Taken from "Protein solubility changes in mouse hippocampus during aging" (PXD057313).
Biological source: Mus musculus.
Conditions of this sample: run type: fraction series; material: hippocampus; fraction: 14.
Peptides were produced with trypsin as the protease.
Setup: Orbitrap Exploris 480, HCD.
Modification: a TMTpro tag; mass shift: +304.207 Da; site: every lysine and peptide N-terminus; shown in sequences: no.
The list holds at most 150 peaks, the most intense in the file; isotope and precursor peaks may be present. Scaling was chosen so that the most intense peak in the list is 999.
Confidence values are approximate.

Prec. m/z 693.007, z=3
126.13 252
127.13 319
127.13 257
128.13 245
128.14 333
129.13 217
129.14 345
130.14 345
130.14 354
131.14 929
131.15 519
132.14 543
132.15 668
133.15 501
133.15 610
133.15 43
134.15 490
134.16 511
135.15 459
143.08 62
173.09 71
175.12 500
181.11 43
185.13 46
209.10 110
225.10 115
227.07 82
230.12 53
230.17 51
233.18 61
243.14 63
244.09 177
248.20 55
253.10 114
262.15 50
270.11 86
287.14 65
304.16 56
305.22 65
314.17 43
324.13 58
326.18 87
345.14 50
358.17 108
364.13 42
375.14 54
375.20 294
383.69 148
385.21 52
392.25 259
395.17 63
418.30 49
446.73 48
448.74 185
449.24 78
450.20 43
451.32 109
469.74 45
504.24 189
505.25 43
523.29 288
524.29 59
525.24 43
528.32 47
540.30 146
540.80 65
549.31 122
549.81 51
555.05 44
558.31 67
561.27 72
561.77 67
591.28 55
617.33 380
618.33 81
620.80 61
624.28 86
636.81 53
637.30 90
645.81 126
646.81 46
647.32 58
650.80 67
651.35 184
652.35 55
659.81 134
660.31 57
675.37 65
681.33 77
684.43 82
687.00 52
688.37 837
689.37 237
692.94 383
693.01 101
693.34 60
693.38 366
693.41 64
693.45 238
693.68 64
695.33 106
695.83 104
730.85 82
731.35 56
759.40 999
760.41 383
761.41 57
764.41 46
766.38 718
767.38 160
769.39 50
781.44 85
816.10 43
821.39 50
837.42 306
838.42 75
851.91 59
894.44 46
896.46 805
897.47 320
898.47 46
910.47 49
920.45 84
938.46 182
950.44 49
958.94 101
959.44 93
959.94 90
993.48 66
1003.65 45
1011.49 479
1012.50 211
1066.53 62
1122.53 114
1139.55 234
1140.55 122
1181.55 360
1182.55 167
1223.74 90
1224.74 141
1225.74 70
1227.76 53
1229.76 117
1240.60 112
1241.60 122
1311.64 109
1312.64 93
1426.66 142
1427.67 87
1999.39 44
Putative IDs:
- SMQDATQDHAALEAER (firm)
Modified residues: only the fixed ones; Elemental formula: C78[13C]7H138N24[15N]2O32S; Explained intensity: 82%; Measured neutral mass: 2075.999 Da
Explained peaks:
759.40  y7
131.14  reporter
688.37  y6
896.46  y8
766.38  b4
132.15  reporter
133.15  reporter
132.14  reporter
131.15  reporter
134.16  reporter
133.15  reporter
175.12  y1
134.15  reporter
1011.49  y9
135.15  reporter
760.41  y7+i
617.33  y5
1181.55  b8
130.14  reporter
129.14  reporter
130.14  reporter
128.14  reporter
897.47  y8+i
127.13  reporter
837.42  b5
375.20  y3
523.29  b2
392.25  b1
127.13  reporter
126.13  reporter
128.13  reporter
689.37  y6+i
1139.55  y10
129.13  reporter
1012.50  y9+i
504.24  y4
448.74  y8^2
651.35  b3
938.46  b6
244.09  internal QD
1182.55  b8+i
767.38  b4+i
1426.66  y13
659.81  b9^2
1241.60  y11+i
1140.55  y10+i
225.10  internal DH-28
253.10  internal DH
1122.53  y10-17
1240.60  y11
209.10  internal HA
1311.64  y12
358.17  y3-17
695.33  b10^2
695.83  b10^2+i
693.01  parent^3
1312.64  y12+i
1427.67  y13+i
920.45  b6-18
730.85  b11^2
618.33  y5+i
449.24  y8^2+i
838.42  b5+i
561.27  y10-18^2
173.09  internal AT
650.80  b9-18^2
561.77  y10-17^2
993.48  y9-18
287.14  y2-17
305.22  whole tag
243.14  internal LE
395.17  internal DHAA
1066.53  b7
143.08  internal AA
620.80  y11^2
693.34  parent^3+i
851.91  b13^2
524.29  b2+i
324.13  internal DHA
647.32  y12-18^2
660.31  b9^2+i
761.41  y7+2i
304.16  y2
731.35  b11^2+i
652.35  b3+i
375.14  internal MQD
230.12  internal TQ
687.00  parent-18^3
385.21  internal AALE
345.14  internal TQD
910.47  a6
898.47  y8+2i
185.13  internal AL
133.15  reporter
181.11  internal HA-28
505.25  y4+i
314.17  internal ALE